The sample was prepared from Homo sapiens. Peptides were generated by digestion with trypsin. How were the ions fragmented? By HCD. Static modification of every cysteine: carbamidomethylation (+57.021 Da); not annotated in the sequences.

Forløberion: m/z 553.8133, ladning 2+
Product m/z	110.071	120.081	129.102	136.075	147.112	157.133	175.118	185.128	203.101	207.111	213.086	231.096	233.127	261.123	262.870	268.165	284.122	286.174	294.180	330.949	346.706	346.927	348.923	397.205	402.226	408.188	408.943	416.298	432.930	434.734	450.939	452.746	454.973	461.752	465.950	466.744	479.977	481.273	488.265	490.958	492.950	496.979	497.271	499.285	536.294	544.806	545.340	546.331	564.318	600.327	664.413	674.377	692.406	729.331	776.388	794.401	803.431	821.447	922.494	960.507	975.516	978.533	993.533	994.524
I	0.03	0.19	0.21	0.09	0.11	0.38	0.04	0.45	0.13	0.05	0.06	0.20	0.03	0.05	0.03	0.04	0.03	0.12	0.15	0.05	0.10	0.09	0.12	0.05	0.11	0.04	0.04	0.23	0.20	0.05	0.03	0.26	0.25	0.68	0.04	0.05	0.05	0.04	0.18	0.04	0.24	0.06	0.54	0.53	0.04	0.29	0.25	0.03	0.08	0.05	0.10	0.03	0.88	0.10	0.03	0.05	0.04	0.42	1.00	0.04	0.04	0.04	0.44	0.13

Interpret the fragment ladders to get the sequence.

Taking the precursor at m/z 553.8133 with its charge of 2+, we get a neutral mass of 1105.612 Da.

Here is the y series, read from the C-terminus and starting from water plus a proton (19.018):
y1 147.112: +128.094 = K
y3 416.298: +269.186 = tentatively L/I + R, order unknown
y4 545.340: +129.042 = E
y5 692.406: +147.066 = F
y6 821.447: +129.041 = E
y7 922.494: +101.047 = T
y8 993.533: +71.039 = A
Gap from the last y ion to MH+: 113.09 = L/I

Here is the b series, read from the N-terminus and starting from a proton (1.007):
b2 185.128: +184.121 = tentatively A + L/I, order unknown
b3 286.174: +101.046 = T
b? 960.507: +674.333 = residues not identified by this step
Going from the last b ion to the whole peptide (MH+ minus water): 128.10 = K

That gives LATEFE<gap 269.186>K; these steps do not settle the rest. Any L could be I.

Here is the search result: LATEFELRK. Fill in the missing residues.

269.186: LR, 269.185 by calculation
Its calculated mass is 1105.613 Da, and the precursor gives 1105.612.

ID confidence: 99%
Ion assignments: 120.08 imm. F | 129.10 y1-H2O | 147.11 y1 | 157.13 a2 | 185.13 b2 | 203.10 TE-CO internal | 213.09 TE-H2O internal | 231.10 TE internal | 268.17 b3-H2O | 286.17 b3 | 346.71 y5++ | 397.21 b4-H2O | 402.23 y6-H2O++ | 416.30 y3 | 452.75 y7-H2O++ | 461.75 y7++ | 488.27 y8-H2O++ | 497.27 y8++ | 544.81 prec-H2O++ | 545.34 y4 | 692.41 y5 | 803.43 y6-H2O | 821.45 y6 | 922.49 y7 | 960.51 b8 | 975.52 y8-H2O | 993.53 y8